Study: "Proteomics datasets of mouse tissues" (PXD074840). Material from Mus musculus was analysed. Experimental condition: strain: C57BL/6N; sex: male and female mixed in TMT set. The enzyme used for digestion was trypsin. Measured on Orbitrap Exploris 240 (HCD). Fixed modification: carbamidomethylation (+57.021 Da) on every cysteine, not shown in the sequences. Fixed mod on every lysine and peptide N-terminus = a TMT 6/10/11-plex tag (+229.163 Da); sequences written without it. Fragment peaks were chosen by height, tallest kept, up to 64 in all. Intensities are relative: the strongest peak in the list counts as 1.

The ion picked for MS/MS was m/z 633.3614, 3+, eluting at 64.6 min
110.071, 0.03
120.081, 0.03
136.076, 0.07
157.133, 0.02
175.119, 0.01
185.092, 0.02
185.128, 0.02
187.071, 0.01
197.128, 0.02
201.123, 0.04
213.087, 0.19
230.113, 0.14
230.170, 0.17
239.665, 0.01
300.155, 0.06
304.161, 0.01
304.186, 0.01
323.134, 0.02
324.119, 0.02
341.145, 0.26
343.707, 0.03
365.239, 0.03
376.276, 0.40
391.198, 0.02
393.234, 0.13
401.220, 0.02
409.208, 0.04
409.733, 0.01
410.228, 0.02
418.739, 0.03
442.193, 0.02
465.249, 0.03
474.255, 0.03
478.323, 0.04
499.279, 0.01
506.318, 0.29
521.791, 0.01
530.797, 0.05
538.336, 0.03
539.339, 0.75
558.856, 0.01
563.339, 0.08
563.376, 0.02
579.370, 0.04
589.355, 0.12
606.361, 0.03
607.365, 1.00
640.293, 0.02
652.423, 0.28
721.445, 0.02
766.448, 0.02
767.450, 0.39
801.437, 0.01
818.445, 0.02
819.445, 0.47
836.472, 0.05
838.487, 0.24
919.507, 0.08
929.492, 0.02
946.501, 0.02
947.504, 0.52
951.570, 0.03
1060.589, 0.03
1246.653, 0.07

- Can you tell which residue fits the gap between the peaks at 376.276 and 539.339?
  Delta = 163.063; match: tyrosine (Y) (residue mass 163.063).

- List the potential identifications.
  #1 YITPDQLADLYK (confident)

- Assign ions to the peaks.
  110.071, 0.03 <unknown>
120.081, 0.03 <unknown>
136.076, 0.07 <immonium Y>
157.133, 0.02 <int(LA-28)>
175.119, 0.01 <unknown>
185.092, 0.02 <int(PD-28)>
185.128, 0.02 <int(LA)>
187.071, 0.01 <int(AD)>
197.128, 0.02 <unknown>
201.123, 0.04 <unknown>
213.087, 0.19 <int(PD)>
230.113, 0.14 <unknown>
230.170, 0.17 <tag ion>
239.665, 0.01 <unknown>
300.155, 0.06 <int(LAD)>
304.161, 0.01 <unknown>
304.186, 0.01 <unknown>
323.134, 0.02 <unknown>
324.119, 0.02 <unknown>
341.145, 0.26 <int(PDQ)>
343.707, 0.03 <unknown>
365.239, 0.03 <a1>
376.276, 0.40 <y1>
391.198, 0.02 <unknown>
393.234, 0.13 <b1>
401.220, 0.02 <unknown>
409.208, 0.04 <unknown>
409.733, 0.01 <unknown>
410.228, 0.02 <unknown>
418.739, 0.03 <unknown>
442.193, 0.02 <int(TPDQ)>
465.249, 0.03 <unknown>
474.255, 0.03 <unknown>
478.323, 0.04 <a2>
499.279, 0.01 <unknown>
506.318, 0.29 <b2>
521.791, 0.01 <unknown>
530.797, 0.05 <unknown>
538.336, 0.03 <unknown>
539.339, 0.75 <y2>
558.856, 0.01 <unknown>
563.339, 0.08 <unknown>
563.376, 0.02 <unknown>
579.370, 0.04 <a3>
589.355, 0.12 <b3-18>
606.361, 0.03 <unknown>
607.365, 1.00 <b3>
640.293, 0.02 <int(PDQLAD)>
652.423, 0.28 <y3>
721.445, 0.02 <unknown>
766.448, 0.02 <unknown>
767.450, 0.39 <y4>
801.437, 0.01 <b5-18>
818.445, 0.02 <unknown>
819.445, 0.47 <b5>
836.472, 0.05 <unknown>
838.487, 0.24 <y5>
919.507, 0.08 <a6>
929.492, 0.02 <b6-18>
946.501, 0.02 <unknown>
947.504, 0.52 <b6>
951.570, 0.03 <y6>
1060.589, 0.03 <b7>
1246.653, 0.07 <b9>

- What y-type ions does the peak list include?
  y1, y2, y3, y4, y5 and y6.

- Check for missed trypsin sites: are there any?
  Count: 0.